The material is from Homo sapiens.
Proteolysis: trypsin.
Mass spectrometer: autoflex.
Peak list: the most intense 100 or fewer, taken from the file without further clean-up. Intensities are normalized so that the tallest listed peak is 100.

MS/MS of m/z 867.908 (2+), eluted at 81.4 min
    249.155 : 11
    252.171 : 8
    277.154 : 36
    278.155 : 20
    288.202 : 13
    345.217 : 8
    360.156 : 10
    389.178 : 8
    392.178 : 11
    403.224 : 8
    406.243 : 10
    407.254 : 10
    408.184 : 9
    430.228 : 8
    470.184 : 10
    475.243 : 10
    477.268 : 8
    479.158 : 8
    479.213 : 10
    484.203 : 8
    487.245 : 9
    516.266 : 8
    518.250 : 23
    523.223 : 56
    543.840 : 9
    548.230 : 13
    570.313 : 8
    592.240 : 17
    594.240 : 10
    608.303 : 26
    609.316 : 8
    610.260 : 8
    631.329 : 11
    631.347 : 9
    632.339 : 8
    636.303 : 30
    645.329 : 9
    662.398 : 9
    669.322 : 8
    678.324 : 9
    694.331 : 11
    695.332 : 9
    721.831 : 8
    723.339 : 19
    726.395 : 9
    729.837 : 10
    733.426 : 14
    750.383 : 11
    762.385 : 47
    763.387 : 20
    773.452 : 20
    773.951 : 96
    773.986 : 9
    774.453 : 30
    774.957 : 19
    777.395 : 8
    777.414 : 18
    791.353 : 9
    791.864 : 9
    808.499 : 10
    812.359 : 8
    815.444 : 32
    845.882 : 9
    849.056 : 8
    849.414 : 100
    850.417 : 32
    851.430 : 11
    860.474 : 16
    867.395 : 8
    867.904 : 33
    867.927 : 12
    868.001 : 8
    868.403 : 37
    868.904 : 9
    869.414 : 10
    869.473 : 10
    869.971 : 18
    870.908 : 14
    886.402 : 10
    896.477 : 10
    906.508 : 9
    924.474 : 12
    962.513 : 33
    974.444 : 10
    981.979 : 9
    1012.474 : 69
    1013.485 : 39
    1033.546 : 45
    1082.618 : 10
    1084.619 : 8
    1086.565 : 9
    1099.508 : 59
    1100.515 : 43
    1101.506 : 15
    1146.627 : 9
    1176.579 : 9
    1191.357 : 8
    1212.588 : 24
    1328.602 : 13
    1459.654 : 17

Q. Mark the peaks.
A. y2 +LR at 288.202, y3 +D at 403.224, y4 +D at 518.250, y5 +L at 631.347, y6 +M at 762.385, y7 +S at 849.414, y8 +Y at 1012.474, y9 +S at 1099.508, y10 +L at 1212.588, y12²⁺ +MD at 729.837, b2 +YL at 277.154, b4 +MD at 523.223, b5 +L at 636.303, b6 +S at 723.339, b7 +Y at 886.402, a2 at 249.155, p²⁺ at 867.904, internal LMD at 360.156, internal DLSY at 479.213, y6 M+1 at 763.387, y7 M+1 at 850.417, p²⁺ M+1 at 868.403, p²⁺ M+2 at 868.904, y8 M+1 at 1013.485, y9 M+1 at 1100.515

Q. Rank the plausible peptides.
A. YLMDLSYSMLDDLR [99%]

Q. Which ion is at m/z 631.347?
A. The peak at m/z 631.347 comes from y5, that is, the last 5 residues (LDDLR), charge 1+.